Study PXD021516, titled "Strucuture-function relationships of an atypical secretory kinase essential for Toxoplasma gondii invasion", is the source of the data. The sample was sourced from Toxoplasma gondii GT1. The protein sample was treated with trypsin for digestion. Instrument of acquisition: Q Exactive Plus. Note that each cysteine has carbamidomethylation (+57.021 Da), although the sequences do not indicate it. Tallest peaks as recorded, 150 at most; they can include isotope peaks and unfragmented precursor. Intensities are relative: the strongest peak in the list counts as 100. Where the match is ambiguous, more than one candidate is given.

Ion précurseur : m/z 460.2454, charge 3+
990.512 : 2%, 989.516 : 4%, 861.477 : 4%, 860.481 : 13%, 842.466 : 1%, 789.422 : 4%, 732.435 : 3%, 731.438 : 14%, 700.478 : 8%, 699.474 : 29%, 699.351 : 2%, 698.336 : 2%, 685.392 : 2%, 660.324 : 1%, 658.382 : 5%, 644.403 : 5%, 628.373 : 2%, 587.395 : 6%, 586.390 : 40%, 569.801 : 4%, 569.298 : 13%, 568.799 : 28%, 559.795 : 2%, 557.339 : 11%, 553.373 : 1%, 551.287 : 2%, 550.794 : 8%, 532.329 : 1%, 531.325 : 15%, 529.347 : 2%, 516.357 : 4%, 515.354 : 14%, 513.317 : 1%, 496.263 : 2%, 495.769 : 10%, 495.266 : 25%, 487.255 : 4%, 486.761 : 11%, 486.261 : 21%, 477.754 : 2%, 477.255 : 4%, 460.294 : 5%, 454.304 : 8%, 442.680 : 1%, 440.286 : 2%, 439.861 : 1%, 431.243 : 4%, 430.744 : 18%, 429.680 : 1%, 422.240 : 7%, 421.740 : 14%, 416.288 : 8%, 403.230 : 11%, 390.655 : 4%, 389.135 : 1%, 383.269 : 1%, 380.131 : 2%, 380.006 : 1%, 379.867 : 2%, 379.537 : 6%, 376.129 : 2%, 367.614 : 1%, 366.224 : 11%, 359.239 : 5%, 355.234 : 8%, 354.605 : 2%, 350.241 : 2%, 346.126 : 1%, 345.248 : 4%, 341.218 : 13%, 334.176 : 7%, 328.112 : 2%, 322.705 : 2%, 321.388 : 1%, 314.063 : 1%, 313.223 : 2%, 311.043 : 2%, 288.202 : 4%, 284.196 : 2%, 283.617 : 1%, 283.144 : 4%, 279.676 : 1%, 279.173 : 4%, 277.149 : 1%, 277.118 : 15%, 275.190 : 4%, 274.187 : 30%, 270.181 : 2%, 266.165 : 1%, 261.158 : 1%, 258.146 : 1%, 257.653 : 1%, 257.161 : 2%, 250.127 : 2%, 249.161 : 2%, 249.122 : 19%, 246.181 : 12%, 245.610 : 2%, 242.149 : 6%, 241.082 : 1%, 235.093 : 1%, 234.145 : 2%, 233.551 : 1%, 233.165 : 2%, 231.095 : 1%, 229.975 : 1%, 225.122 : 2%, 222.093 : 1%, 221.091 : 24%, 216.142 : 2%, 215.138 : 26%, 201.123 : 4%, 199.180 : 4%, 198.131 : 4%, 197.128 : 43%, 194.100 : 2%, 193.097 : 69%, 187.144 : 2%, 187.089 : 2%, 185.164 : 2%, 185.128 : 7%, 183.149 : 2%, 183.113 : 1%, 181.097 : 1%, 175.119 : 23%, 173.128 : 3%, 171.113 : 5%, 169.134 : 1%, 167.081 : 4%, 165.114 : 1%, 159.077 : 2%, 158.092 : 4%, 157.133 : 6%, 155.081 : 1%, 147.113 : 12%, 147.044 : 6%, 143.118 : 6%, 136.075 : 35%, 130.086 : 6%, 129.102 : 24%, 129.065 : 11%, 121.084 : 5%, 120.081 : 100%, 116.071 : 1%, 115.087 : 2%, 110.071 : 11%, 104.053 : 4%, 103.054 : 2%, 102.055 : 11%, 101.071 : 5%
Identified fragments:
imm(F) 120.081
y2 274.187
y9^2 568.799
a2 215.138
y8^2 495.266
y1 175.119
y8-H2O^2 486.261
y7^2 430.744
y4 531.325
y7-H2O^2 421.740
y6 731.438
y9^2 iso1 569.298
y7 860.481
y8-H2O^2 iso1 486.761
y6^2 366.224
y3 403.230
a1 102.055
y8^2 iso1 495.769
y7-H2O^2 iso1 422.240
y9^3 379.537
imm(F) iso1 121.084
y5 644.403
y1-NH3 158.092
y7^2 iso1 431.243
y7 iso1 861.477
y9^2 iso2 569.801
y2 iso1 275.190
y8 989.516
y6 iso1 732.435
b2-H2O 225.122
y8 iso1 990.512
y9-H2O^2 559.795
y2-NH3 257.161
y5^2 322.705
a2 iso1 216.142
int(EES-H2O) 328.112
y4^2 266.165
y4 iso1 532.329
y7-H2O 842.466
y4-H2O 513.317
y4-NH3^2 257.653
int(EES) 346.126
Match: EIFEESLKEVR
Match confidence: very strong
Runners-up: -
Modified residues: none; Elemental formula: C61H99N15O21; Calculated monoisotopic mass: 1377.7140 Da; Mass error: +0.3 ppm; Share of listed intensity explained: 42%; Backbone bonds with an ion: 9 of 10; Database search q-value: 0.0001; Protein match: cAMP-dependent protein kinase regulatory subunit (TGGT1_242070, A0A125YLM5); Species: Toxoplasma gondii; Measured neutral mass: 1377.714 Da